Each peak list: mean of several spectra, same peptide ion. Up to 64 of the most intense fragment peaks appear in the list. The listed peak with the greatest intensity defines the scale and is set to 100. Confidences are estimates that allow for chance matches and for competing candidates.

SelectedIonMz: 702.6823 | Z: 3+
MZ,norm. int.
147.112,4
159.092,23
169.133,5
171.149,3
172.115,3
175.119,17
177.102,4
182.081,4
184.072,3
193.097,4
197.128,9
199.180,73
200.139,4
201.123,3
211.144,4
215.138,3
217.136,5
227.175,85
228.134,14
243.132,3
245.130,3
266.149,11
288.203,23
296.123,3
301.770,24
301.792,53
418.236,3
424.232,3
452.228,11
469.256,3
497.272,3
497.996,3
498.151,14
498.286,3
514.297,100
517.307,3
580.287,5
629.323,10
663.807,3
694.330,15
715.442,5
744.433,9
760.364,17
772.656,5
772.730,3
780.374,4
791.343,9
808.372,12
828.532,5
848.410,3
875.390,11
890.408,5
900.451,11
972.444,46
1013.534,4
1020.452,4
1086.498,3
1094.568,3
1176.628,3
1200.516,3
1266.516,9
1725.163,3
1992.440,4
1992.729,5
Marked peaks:
* 175.119 = y1 +R
* 288.203 = y2 +L
* 514.297 = y4 +PE
* 629.323 = y5 +D
* 760.364 = y6 +M
* 875.390 = y7 +D
* 972.444 = y8 +P
* 227.175 = b2 +LL
* 497.272 = y4-NH3
* 199.180 = a2
* 169.133 = int. VP-CO
* 197.128 = int. VP
* 215.138 = int. EL-CO
* 243.132 = int. EL
* 266.149 = int. PPA
* 452.228 = int. PPAW
* 580.287 = int. PPAWQ
* 159.092 = imm. W
First choice: LLVPPAWQN[Deamidated]NPDMDPELR - 0.85 or LLVPPAWQNN[Deamidated]PDMDPELR - 0.15
Mods: deamidation on N9
Chemical formula: C94H144N24O29S
Explained intensity: 60%
From protein: Glutamate synthase [NADPH] large chain (gltB, P09831)
Location: 303-320
Order not fixed by the main ion series: V3-N10, P15-E16

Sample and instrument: Taxonomy: Escherichia coli. The peptide ions were fragmented by HCD.